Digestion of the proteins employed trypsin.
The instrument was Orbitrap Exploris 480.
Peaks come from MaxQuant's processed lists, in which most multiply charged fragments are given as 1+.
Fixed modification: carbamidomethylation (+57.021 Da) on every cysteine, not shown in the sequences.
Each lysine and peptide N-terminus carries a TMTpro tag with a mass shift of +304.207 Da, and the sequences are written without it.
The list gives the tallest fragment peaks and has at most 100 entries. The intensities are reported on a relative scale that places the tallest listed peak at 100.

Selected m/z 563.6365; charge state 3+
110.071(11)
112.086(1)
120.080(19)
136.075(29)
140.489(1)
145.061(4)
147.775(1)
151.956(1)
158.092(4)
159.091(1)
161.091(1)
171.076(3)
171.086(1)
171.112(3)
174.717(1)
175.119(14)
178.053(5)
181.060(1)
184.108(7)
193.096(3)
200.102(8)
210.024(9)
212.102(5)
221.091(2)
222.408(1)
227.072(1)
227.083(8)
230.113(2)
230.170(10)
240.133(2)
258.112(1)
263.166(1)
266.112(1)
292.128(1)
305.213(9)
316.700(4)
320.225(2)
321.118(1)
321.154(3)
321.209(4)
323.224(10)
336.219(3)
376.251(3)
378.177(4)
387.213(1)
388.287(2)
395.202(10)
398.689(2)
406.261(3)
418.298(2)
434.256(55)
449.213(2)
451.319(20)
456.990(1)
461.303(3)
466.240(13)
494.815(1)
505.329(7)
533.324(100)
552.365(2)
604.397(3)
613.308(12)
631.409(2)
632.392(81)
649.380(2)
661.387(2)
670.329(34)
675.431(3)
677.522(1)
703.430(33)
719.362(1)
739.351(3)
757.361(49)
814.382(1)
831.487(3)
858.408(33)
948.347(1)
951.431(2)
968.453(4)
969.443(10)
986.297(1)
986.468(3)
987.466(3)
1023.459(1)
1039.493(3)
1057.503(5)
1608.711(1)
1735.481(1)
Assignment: EVVAQTSGFAGYR
Confidence: 0.99
PTMs: only the fixed ones; Theoretical neutral mass: 1687.8854 Da; Backbone bonds with an ion: 11 of 12; Order taken from the database: G11-Y12
Ions assigned: 112.086 -> immonium R-NH3; 120.080 -> immonium F; 136.075 -> immonium Y; 145.061 -> internal-SG; 158.092 -> y(1)-NH3+; 171.112 -> internal-VA; 175.119 -> y(1)+; 193.096 -> internal-GY-CO; 200.102 -> internal-AQ; 212.102 -> internal-QT-H2O; 221.091 -> internal-GY; 230.113 -> internal-QT; 292.128 -> internal-SGF; 305.213 -> tag ion; 321.154 -> y(2)-NH3+; 378.177 -> y(3)-NH3+; 395.202 -> y(3)+; 406.261 -> a(1)+; 434.256 -> b(1)+; 449.213 -> y(4)-NH3+; 466.240 -> y(4)+; 505.329 -> a(2)+; 533.324 -> b(2)+; 604.397 -> a(3)+; 613.308 -> y(5)+; 632.392 -> b(3)+; 670.329 -> y(6)+; 675.431 -> a(4)+; 703.430 -> b(4)+; 739.351 -> y(7)-H2O+; 757.361 -> y(7)+; 831.487 -> b(5)+; 858.408 -> y(8)+; 968.453 -> y(9)-H2O+; 969.443 -> y(9)-NH3+; 986.468 -> y(9)+; 987.466 -> y(9)+ iso1; 1039.493 -> y(10)-H2O+; 1057.503 -> y(10)+